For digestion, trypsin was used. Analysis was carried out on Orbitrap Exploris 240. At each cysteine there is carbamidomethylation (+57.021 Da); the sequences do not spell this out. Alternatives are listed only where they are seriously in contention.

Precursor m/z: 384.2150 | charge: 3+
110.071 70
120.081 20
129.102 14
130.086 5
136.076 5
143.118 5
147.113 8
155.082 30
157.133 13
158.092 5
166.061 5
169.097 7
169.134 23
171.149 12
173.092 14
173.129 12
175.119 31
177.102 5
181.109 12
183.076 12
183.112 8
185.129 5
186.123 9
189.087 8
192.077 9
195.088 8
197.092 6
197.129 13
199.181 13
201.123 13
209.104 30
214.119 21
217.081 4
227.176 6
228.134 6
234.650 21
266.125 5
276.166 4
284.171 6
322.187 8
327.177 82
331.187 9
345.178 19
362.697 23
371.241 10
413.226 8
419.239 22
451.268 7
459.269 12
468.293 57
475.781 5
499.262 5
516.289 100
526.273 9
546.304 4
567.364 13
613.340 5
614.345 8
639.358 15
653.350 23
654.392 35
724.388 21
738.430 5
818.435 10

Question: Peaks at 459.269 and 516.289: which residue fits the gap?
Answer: Peak-to-peak difference 57.020; matches glycine (G), residue mass 57.021.

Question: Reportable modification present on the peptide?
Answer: None.

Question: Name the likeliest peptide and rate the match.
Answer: EALLAHGLGNR - 0.99

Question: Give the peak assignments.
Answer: Imm-H (110.07) | int AL-CO (157.13) | y1-NH3 (158.09) | a2 (173.09) | y1 (175.12) | int AH-CO (181.11) | b2-H2O (183.08) | int AL (185.13) | int HG (195.09) | int LL-CO (199.18) | int AH (209.10) | int LL (227.18) | int GLG (228.13) | int AHG (266.13) | int LAH (322.19) | y6²⁺ (327.18) | y7²⁺ (362.70) | y8²⁺ (419.24) | y4 (459.27) | y9²⁺ (475.78) | y5-NH3 (499.26) | y5 (516.29) | y6 (653.35) | y7 (724.39)

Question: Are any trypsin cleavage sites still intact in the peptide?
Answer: Missed cleavages: none.

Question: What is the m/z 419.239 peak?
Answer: The peak at m/z 419.239 is assigned to y8²⁺, which represents the last 8 residues (LAHGLGNR), charge 2+.

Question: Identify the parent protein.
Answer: Delta-aminolevulinic acid dehydratase (ALAD, G1U6B2), residues 180 to 190.

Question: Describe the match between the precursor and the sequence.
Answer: Theoretical m/z = 384.2158, thus error = -2.0 ppm.